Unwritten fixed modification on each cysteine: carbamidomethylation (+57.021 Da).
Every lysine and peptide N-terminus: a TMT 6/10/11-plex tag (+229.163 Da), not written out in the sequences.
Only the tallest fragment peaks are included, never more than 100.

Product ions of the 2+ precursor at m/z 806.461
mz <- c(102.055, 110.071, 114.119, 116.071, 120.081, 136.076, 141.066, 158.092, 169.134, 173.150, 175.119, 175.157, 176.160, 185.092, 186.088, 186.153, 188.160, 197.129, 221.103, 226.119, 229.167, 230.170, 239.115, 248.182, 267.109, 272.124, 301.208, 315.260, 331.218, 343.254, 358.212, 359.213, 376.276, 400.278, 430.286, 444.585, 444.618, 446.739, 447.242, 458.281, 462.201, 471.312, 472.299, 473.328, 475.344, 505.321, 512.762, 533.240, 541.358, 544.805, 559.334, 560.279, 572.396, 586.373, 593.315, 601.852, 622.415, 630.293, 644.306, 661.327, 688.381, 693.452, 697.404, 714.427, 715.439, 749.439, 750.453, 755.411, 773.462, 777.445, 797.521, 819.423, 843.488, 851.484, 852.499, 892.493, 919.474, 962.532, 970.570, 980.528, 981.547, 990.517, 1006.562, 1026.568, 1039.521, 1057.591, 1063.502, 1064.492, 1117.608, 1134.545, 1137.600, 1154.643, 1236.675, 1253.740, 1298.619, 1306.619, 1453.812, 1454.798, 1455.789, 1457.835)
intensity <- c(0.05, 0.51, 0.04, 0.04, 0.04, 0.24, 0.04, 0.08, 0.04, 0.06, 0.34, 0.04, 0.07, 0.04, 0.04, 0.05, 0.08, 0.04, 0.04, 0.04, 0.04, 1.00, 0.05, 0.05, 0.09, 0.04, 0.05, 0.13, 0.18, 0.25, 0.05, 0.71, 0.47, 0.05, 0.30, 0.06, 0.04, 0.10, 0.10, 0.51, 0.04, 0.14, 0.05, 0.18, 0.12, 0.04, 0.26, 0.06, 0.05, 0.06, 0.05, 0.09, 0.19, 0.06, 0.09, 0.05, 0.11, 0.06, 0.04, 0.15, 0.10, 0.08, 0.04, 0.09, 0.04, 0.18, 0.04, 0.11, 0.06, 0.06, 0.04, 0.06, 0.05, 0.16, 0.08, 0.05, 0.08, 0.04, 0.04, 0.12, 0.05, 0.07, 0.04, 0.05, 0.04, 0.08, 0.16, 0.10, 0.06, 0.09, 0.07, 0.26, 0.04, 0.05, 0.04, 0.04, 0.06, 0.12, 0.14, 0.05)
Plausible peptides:
* EVPSYNAFVK | 99%
PTMs: only the fixed ones | Elemental formula: C70[13C]8H120N14[15N]2O20 | Calculated mass: 1610.9074 Da | Backbone bonds with an ion: 8 of 9 | Observed mass: 1610.907 Da
Annotated peaks:
ion	m/z
E immonium	102.06
F immonium	120.08
Y immonium	136.08
cleaved tag	230.17
a1	331.22
b1	359.21
y1	376.28
a2	430.29
b2	458.28
int(PSYN)	462.20
y2	475.34
int(PSYNA)	533.24
y3	622.42
y4	693.45
b6	919.47
y6	970.57
b7	990.52
y7	1057.59
y8	1154.64
y9-NH3	1236.68

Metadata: This sample is of Rattus norvegicus origin. Recorded for this sample: strain: INS-1E; material: cell lysate; medium: Krebs-Ringer bicarbonate HEPES buffer; multiplexed conditions: high glucose 16.7 mM and low glucose 2.5 mM at 5, 30 and 60 min. Enzymatic digestion was performed using trypsin. Instrument | LTQ Orbitrap Elite.